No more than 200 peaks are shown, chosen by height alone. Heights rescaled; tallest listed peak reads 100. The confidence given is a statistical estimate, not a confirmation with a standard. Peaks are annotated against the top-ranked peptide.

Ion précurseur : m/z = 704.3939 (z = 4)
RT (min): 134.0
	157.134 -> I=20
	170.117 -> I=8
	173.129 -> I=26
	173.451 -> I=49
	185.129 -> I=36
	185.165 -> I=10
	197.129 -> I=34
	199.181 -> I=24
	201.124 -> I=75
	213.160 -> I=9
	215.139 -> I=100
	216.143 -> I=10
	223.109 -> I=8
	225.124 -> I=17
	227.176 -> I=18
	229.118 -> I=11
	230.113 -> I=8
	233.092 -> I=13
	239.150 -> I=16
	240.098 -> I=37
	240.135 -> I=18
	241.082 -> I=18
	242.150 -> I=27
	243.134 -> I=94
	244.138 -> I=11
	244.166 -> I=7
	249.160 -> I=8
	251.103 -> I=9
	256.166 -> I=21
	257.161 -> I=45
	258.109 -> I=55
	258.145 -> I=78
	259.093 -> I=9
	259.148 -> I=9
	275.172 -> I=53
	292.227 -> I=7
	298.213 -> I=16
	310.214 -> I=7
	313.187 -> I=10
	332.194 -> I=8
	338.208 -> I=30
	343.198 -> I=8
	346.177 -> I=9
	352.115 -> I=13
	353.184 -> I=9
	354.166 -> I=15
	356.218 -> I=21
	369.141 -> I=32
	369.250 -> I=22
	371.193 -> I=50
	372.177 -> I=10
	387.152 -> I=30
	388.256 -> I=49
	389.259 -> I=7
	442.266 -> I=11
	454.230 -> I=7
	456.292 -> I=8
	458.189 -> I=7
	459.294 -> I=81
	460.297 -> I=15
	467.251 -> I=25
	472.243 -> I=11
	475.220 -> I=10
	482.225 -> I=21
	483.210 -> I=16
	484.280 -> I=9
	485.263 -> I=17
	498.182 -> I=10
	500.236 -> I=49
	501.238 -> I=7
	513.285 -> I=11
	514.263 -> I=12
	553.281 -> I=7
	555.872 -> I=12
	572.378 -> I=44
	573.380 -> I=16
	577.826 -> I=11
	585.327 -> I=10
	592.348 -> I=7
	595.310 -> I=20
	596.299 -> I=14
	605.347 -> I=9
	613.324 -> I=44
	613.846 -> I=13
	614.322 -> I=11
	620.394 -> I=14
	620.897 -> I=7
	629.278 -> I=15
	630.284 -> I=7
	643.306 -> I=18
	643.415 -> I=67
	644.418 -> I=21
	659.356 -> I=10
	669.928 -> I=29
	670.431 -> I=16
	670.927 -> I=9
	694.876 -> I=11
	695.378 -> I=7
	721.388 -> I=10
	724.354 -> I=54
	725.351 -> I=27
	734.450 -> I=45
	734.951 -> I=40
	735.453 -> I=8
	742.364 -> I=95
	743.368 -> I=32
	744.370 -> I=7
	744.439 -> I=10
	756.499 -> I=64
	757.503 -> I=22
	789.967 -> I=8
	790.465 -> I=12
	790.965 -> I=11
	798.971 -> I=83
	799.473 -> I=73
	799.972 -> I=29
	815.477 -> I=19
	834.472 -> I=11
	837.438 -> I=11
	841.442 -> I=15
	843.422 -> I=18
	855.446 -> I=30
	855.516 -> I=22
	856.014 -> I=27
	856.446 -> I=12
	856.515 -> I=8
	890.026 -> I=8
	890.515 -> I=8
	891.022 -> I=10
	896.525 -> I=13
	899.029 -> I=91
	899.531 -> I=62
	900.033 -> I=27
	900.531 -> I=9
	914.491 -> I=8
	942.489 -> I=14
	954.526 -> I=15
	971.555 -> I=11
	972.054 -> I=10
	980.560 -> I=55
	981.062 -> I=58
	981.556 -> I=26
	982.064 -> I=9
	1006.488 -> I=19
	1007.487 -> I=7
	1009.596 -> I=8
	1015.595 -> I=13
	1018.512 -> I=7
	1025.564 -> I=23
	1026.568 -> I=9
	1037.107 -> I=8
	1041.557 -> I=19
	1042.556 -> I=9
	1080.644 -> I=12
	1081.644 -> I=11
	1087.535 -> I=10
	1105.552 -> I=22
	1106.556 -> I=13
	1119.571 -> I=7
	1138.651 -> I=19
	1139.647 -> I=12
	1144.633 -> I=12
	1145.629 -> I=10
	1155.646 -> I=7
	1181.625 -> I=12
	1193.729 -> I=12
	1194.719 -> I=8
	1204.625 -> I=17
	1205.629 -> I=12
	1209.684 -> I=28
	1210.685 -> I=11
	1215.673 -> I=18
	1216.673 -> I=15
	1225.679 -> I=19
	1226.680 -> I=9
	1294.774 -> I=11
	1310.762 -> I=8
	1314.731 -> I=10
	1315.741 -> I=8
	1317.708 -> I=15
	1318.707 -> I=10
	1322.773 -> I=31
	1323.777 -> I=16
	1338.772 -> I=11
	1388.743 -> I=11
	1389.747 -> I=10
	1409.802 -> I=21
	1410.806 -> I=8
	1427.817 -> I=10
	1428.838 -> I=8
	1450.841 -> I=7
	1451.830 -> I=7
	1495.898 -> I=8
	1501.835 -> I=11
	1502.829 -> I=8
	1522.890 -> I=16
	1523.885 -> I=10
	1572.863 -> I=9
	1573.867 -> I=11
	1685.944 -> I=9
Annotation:
- y_2, 275.172
- y_3, 388.256
- y_4, 459.294
- y_5, 572.378
- y_6, 643.415
- y_7, 756.499
- y_10^2, 555.872
- y_11^2, 620.394
- y_12^2, 669.928
- y_13^2, 734.450
- y_14^2, 798.971
- y_15^2, 855.516
- y_16^2, 899.029
- y_17^2, 980.560
- y_18^2, 1037.107
- b_2, 243.134
- b_3, 356.218
- b_4, 485.263
- b_5, 613.324
- b_6, 742.364
- b_7, 855.446
- b_8, 1018.512
- b_9, 1105.552
- y_2-H2O, 257.161
- y_2-NH3, 258.145
- y_4-NH3, 442.266
- y_14-H2O^2, 789.967
- y_14-NH3^2, 790.465
- y_16-H2O^2, 890.026
- y_16-NH3^2, 890.515
- y_17-H2O^2, 971.555
- b_2-H2O, 225.124
- b_3-H2O, 338.208
- b_4-H2O, 467.251
- b_5-H2O, 595.310
- b_5-NH3, 596.299
- b_6-H2O, 724.354
- b_7-H2O, 837.438
- b_9-H2O, 1087.535
- a_2, 215.139
- a_5, 585.327
- internal-IA-CO, 157.134
- internal-SL-CO, 173.129
- internal-IA, 185.129
- internal-VI-CO, 185.165
- internal-IL-CO, 199.181
- internal-SL, 201.124
- internal-VI, 213.160
- internal-YS-CO, 223.109
- internal-IL, 227.176
- internal-EV, 229.118
- internal-EQ-CO, 230.113
- internal-YS-H2O, 233.092
- internal-EQ-H2O, 240.098
- internal-EE-H2O, 241.082
- internal-LQ, 242.150
- internal-YS, 251.103
- internal-AIA, 256.166
- internal-EQ, 258.109
- internal-EE, 259.093
- internal-IAI, 298.213
- internal-ALQ, 313.187
- internal-LEQ-H2O, 353.184
- internal-LEE-H2O, 354.166
- internal-EQE-H2O, 369.141
- internal-IAIA, 369.250
- internal-LEQ, 371.193
- internal-LEE, 372.177
- internal-EQE, 387.152
- internal-ILEQ, 484.280
- internal-LEQE, 500.236
- internal-EVER, 514.263
- a_2+i, 216.143
- b_2+i, 244.138
- y_2-NH3+i, 259.148
- y_3+i, 389.259
- y_4+i, 460.297
- internal-LEQE+i, 501.238
- y_5+i, 573.380
- b_5+i, 614.322
- y_11^2+i, 620.897
- y_6+i, 644.418
- y_12^2+i, 670.431
- y_12^2+2i, 670.927
- b_6-H2O+i, 725.351
- y_13^2+i, 734.951
- y_13^2+2i, 735.453
- b_6+i, 743.368
- b_6+2i, 744.370
- y_7+i, 757.503
- y_14-NH3^2+i, 790.965
- y_14^2+i, 799.473
- y_14^2+2i, 799.972
- y_15^2+i, 856.014
- b_7+i, 856.446
- y_15^2+2i, 856.515
- y_16-NH3^2+i, 891.022
- y_16^2+i, 899.531
- y_16^2+2i, 900.033
- y_16^2+3i, 900.531
- y_17-H2O^2+i, 972.054
- y_17^2+i, 981.062
- y_17^2+2i, 981.556
- y_17^2+3i, 982.064
- b_9+i, 1106.556
Candidates, best first:
* EILEQEIYSLEEVERVVIAIALQK - 99%
Modified residues: none
Molecular formula: C127H212N30O41
Mass error: +1.4 ppm
Intensity explained: 71%
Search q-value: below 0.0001
Order taken from the database: E1-I2, R15-V17, Q23-K24

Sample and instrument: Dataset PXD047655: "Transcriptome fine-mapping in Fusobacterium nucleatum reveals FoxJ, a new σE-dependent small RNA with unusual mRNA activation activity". Organism of origin: Fusobacterium nucleatum subsp. nucleatum ATCC 23726. Sample conditions: strain: ATCC 23726; material: cells; genome: NZ_CP028109.1. Protease for the digest: trypsin. MS instrument: Orbitrap Fusion | fragmentation: HCD.